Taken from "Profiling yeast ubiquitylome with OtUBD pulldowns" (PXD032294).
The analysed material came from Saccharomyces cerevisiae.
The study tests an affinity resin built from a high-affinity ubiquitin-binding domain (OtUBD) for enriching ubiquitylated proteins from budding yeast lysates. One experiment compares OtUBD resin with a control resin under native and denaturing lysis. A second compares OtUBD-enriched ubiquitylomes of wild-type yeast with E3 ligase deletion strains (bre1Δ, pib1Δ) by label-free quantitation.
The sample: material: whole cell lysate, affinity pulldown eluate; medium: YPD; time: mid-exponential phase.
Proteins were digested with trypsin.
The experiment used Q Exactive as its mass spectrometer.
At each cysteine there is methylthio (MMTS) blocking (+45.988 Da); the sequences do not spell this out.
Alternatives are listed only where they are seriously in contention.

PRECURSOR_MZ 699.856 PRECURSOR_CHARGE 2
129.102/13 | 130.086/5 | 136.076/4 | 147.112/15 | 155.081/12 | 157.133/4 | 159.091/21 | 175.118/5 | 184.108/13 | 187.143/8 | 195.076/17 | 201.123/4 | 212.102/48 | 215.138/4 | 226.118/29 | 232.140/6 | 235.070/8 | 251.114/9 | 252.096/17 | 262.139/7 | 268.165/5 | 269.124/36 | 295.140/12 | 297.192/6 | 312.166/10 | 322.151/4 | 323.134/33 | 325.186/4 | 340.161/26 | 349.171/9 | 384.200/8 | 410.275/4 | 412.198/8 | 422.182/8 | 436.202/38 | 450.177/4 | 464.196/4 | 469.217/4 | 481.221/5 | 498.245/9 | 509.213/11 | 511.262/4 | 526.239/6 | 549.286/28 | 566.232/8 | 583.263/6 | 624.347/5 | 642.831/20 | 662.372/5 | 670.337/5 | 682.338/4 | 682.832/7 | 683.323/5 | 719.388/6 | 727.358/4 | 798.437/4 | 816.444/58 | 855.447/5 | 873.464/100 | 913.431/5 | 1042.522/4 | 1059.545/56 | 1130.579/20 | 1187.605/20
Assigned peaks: 147.112 is y1 +K; 262.139 is y2 +D; 349.171 is y3 +S; 436.202 is y4 +S; 549.286 is y5 +I; 662.372 is y6 +I; 719.388 is y7 +G; 816.444 is y8 +P; 873.464 is y9 +G; 1059.545 is y10 +W; 1130.579 is y11 +A; 1187.605 is y12 +G; 642.831 is y13++ +P; 212.102 is b2 +NP; 269.124 is b3 +G; 340.161 is b4 +A; 526.239 is b5 +W; 583.263 is b6 +G; 129.102 is y1-H2O; 130.086 is y1-NH3; 798.437 is y8-H2O; 855.447 is y9-H2O; 1042.522 is y10-NH3; 195.076 is b2-NH3; 251.114 is b3-H2O; 252.096 is b3-NH3; 322.151 is b4-H2O; 323.134 is b4-NH3; 509.213 is b5-NH3; 566.232 is b6-NH3; 184.108 is a2; 312.166 is a4; 498.245 is a5; 155.081 is internal PG; 201.123 is internal IS; 226.118 is internal PGA; 268.165 is internal PGI; 325.186 is internal GPGI; 412.198 is internal PGAW; 469.217 is internal PGAWG; 159.091 is imm W
Putative peptide: NPGAWGPGIISSDK
Estimated confidence: 99%
Elemental formula: C62H95N17O20 | Bond coverage: 13 of 13 | Neutral mass: 1397.697 Da | Order not fixed by the main ion series: none